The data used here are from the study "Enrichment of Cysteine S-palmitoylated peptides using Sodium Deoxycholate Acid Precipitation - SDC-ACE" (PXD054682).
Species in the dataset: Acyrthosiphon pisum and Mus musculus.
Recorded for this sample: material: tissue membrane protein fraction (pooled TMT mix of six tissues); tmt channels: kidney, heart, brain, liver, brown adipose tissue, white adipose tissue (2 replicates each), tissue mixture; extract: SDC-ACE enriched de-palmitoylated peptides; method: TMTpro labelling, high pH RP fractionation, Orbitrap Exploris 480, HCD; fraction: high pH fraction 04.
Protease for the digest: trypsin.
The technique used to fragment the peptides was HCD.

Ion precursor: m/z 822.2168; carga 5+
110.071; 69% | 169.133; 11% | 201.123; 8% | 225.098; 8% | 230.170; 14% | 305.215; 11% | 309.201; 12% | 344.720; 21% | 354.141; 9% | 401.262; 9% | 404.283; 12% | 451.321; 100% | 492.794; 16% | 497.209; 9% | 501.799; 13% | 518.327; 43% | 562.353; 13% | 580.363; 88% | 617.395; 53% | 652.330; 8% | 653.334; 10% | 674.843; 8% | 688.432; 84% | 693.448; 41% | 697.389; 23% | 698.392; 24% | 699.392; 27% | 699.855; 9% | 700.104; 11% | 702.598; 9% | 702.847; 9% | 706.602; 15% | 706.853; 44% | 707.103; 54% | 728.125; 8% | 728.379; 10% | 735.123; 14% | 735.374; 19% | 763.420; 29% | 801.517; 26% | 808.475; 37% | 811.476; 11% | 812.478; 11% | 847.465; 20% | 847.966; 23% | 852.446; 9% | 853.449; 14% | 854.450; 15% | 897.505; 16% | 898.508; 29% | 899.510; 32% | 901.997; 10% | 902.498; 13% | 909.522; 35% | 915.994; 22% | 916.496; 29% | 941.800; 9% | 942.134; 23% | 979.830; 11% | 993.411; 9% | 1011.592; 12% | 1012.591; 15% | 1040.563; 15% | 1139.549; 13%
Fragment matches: 110.071 -> H immonium, 225.098 -> internal-SH, 305.215 -> intact tag, 354.141 -> internal-SHE, 404.283 -> b1, 451.321 -> y1, 518.327 -> b2, 562.353 -> y2-H2O, 580.363 -> y2, 617.395 -> b3, 688.432 -> b4, 693.448 -> y3, 763.420 -> b12++, 801.517 -> b5, 808.475 -> y4, 847.465 -> b14++, 847.966 -> b14++ 13C, 909.522 -> y5, 915.994 -> b15++, 916.496 -> b15++ 13C, 941.800 -> b24+++, 942.134 -> b24+++ 13C, 1040.563 -> y6
Proposed sequence: (tmtpro)-VNVALNSAVSHEPAHPVC(cam)PESHGEIMMTDLEK(tmtpro) [90%]
Calculated mass: 4106.0521 Da; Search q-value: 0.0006; Protein match: Multidrug and toxin extrusion protein 1 (Slc47a1, Q8K0H1); Residues: 477-508; Neutral mass: 4106.048 Da; Residues whose order the peaks leave open: N6-E12, P13-A14, P16-E24, I25-M26